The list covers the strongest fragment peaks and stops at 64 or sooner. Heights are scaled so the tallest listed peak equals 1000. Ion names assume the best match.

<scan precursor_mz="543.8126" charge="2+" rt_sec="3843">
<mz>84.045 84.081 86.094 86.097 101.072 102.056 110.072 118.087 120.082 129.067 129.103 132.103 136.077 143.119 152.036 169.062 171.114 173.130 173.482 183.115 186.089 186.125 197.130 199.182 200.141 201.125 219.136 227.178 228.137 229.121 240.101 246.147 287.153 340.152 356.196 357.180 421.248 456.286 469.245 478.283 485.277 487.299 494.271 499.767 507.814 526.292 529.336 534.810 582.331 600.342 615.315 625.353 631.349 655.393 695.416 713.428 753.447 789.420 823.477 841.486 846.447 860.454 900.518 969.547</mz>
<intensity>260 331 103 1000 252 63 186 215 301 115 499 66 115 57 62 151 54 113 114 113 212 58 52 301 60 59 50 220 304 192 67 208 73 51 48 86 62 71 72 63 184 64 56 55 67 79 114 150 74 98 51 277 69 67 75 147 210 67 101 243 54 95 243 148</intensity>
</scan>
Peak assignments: 118.087 is y1; 246.147 is y2; 631.349 is y6; 789.420 is y8; 860.454 is y9; 227.178 is b2; 456.286 is b5; 600.342 is b7; 713.428 is b8; 841.486 is b9; 969.547 is b10; 228.137 is y2-18; 229.121 is y2-17; 356.196 is y3-18; 357.180 is y3-17; 582.331 is b7-18; 695.416 is b8-18; 823.477 is b9-18; 199.182 is a2; 534.810 is prec-18^2; 84.045 is Imm-Q-17; 86.097 is Imm-L/I; 101.072 is Imm-Q
Top candidate: ILAGTSGLQQV (high, 99%)
Theoretical neutral mass: 1085.6081 Da | Matched intensity: 48% | From protein: Mediator of RNA polymerase II transcription subunit 8 (MED8, Q96G25) | Residues: 213-223 | Protein's organism: Homo sapiens | Stretches of unproven order: G4-T5, S6-G7

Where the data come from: Organism of origin: Homo sapiens. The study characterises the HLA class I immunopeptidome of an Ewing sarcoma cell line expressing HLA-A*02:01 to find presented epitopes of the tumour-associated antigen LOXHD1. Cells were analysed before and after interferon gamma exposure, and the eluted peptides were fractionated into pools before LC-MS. Data were acquired on peptides that had not been treated with a protease. Mass spectrometer Orbitrap Fusion, fragmentation HCD.